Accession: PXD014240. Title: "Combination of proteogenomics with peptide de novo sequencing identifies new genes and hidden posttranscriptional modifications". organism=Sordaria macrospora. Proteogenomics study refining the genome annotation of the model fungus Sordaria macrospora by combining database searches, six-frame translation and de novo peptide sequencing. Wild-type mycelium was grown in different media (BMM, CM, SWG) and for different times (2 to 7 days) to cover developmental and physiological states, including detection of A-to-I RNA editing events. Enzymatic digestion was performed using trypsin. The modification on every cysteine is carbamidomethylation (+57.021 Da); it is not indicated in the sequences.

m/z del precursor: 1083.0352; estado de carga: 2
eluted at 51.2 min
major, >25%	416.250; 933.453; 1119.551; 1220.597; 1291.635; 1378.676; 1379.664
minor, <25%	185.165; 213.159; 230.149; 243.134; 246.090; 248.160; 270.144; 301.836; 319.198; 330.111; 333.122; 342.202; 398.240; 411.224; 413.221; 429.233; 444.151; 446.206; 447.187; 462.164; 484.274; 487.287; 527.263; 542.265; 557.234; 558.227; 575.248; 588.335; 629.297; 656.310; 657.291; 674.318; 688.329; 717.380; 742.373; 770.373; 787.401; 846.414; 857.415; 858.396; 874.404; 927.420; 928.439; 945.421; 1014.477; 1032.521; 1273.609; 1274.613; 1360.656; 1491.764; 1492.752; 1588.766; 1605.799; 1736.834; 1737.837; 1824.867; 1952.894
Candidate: VIESMNLSATSVSEETAPATK
Confidence in the match: 0.99
Mods: none | Theoretical neutral mass: 2164.0569 Da | Precursor mass error: -0.5 ppm | Share of listed intensity explained: 76% | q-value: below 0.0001 | Taxon: Sordaria macrospora | Precursor neutral mass: 2164.056 Da | Order not fixed by the main ion series: V1-I2, T20-K21
Annotation: 185.17: a2, 213.16: b2, 230.15: y2-H2O, 243.13: internal IE, 246.09: internal MN, 248.16: y2, 270.14: internal TAP, 319.20: y3, 333.12: internal SMN, 342.20: b3, 398.24: y4-H2O, 411.22: b4-H2O, 416.25: y4, 429.23: b4, 446.21: internal SMNL, 462.16: internal ESMN, 487.29: y5, 542.27: b5-H2O, 588.34: y6, 656.31: b6-H2O, 657.29: b6-NH3, 674.32: b6, 717.38: y7, 770.37: b7-NH3, 787.40: b7, 846.41: y8, 857.42: b8-NH3, 928.44: b9-NH3, 933.45: y9, 1032.52: y10, 1119.55: y11, 1220.60: y12, 1274.61: y13-NH3, 1291.64: y13, 1360.66: y14-H2O, 1378.68: y14, 1491.76: y15, 1588.77: y16-NH3, 1605.80: y16, 1736.83: y17, 1737.84: y17 iso1, 1952.89: y19